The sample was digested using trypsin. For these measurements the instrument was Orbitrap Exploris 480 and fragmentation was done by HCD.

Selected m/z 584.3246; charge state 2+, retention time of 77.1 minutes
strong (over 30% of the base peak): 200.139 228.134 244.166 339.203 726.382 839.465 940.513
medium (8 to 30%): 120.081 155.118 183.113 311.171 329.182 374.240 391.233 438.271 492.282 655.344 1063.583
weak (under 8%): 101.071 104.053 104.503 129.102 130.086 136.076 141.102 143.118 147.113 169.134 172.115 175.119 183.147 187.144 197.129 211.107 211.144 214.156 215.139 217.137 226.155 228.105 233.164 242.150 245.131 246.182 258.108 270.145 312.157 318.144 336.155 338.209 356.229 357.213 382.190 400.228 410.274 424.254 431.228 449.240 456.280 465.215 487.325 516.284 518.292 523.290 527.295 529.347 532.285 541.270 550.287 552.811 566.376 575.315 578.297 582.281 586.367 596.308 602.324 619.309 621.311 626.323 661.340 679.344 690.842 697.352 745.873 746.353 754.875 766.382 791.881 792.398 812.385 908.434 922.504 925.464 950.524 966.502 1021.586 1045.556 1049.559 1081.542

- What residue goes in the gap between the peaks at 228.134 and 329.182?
  The match is threonine (T): gap 101.048, residue mass 101.048.

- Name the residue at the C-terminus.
  Lysine, i.e. K.

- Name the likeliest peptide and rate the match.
  NLTLAYTFPK - confident, 99%

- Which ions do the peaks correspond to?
  200.139 a2, 940.513 y8, 228.134 b2, 726.382 y6, 244.166 y2, 839.465 y7, 311.171 b3-H2O, 655.344 y5, 391.233 y3, 120.081 Imm-F, 329.182 b3, 492.282 y4, 187.144 internal LT-CO, 215.139 internal LT, 147.113 y1, 575.315 prec-H2O++, 129.102 y1-H2O, 211.107 b2-NH3, 226.155 y2-H2O, 197.129 internal LT-H2O, 922.504 y8-H2O, 424.254 b4-H2O, 336.155 internal AYT, 318.144 internal AYT-H2O, 136.076 Imm-Y, 312.157 b3-NH3, 449.240 internal TLAY, 518.292 y9-H2O++, 245.131 internal FP, 130.086 y1-NH3

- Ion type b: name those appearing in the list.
  b2 and b3.

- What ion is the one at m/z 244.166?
  The ion y2 gives the peak at m/z 244.166; it corresponds to the last 2 residues (PK), charge 1+.

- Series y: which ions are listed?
  y1, y2, y3, y4, y5, y6, y7 and y8.

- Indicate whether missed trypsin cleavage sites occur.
  The peptide contains none.